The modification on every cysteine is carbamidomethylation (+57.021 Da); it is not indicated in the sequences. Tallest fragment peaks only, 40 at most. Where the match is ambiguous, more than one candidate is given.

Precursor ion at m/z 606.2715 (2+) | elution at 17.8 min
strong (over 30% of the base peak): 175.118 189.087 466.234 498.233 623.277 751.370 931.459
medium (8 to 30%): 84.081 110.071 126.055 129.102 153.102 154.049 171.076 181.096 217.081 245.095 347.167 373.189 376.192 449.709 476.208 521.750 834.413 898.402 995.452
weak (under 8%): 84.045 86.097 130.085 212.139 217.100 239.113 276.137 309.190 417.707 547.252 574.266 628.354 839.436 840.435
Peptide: SEPM[Oxidation]KFEGDR, 99%
Theoretical neutral mass: 1210.5288 Da; Precursor mass error: -0.3 ppm; Backbone bonds with an ion: 7 of 9; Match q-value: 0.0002; Precursor neutral mass: 1210.528 Da; Stretches of unproven order: S1-E2, G8-D9
Interpreted peaks: [(498.233, "y8^2"), (466.234, "y8-64^2"), (623.277, "y5"), (751.370, "y6"), (931.459, "y8-64"), (189.087, "a2"), (175.118, "y1"), (245.095, "int(PM[Oxidation])"), (834.413, "y7-64"), (995.452, "y8"), (84.081, "imm K-17"), (476.208, "y4"), (347.167, "y3"), (217.081, "b2"), (449.709, "y7^2"), (376.192, "y6^2"), (373.189, "int(PM[Oxidation]K)"), (898.402, "y7"), (84.045, "imm E-18"), (417.707, "y7-64^2"), (276.137, "int(M[Oxidation]K)"), (217.100, "int(PM[Oxidation]-28)")]

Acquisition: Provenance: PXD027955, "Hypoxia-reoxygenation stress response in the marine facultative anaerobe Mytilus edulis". Sample organism: Mytilus edulis. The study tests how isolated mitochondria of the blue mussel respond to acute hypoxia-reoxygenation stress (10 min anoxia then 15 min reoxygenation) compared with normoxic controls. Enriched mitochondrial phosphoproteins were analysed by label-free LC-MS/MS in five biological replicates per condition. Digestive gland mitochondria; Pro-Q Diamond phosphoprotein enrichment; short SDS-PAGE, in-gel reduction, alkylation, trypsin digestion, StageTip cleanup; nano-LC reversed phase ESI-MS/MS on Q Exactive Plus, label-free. Experimental condition: material: digestive gland mitochondria; extract: phosphoprotein enrichment; treatment: normoxic control. Enzyme: trypsin.